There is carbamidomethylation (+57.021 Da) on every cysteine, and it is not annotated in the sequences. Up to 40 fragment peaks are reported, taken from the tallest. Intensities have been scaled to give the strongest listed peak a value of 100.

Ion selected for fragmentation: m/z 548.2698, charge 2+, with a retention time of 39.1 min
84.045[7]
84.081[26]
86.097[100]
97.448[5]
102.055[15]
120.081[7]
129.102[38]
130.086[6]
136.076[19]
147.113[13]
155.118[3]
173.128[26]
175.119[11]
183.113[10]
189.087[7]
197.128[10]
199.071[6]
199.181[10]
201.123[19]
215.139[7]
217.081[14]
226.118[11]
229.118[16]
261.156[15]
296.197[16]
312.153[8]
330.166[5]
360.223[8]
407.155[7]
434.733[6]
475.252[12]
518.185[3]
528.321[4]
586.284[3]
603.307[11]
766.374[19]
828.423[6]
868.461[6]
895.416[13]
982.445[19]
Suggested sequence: LSEYQDVNK (secure, 99%)
PTMs: none; Mass error: +0.6 ppm; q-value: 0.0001; Source protein: Rho GTPase-activating protein 44 (Arhgap44, Q5SSM3); Residues: 388-396; Observed mass: 1094.525 Da; Order taken from the database: none
Ions assigned:
imm. L/I	86.097
y1-H2O	129.102
imm. K-NH3	84.081
a2	173.128
b2	201.123
y6	766.374
y8	982.445
imm. Y	136.076
imm. E	102.055
y2	261.156
int(SE)	217.081
y7	895.416
y1	147.113
y4	475.252
y5	603.307
b2-H2O	183.113
b3-H2O	312.153
y3	360.223
imm. E-H2O	84.045
int(YQD)	407.155
int(SE-CO)	189.087
int(SE-H2O)	199.071
y1-NH3	130.086
b3	330.166
y5-NH3	586.284

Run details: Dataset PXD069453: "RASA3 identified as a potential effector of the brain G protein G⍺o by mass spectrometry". The sample was obtained from Mus musculus. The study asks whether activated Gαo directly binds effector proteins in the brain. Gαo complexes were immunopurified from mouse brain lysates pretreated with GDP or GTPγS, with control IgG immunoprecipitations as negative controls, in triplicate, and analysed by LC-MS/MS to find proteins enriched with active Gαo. Recorded for this sample: material: whole brain lysate immunoprecipitate; treatment: anti-Gαo IP, GDP; dose: 100 µM nucleotide; extract: gel plug in-gel tryptic digest. Cleavage enzyme: trypsin. Recorded with HCD fragmentation (instrument: Q Exactive Plus).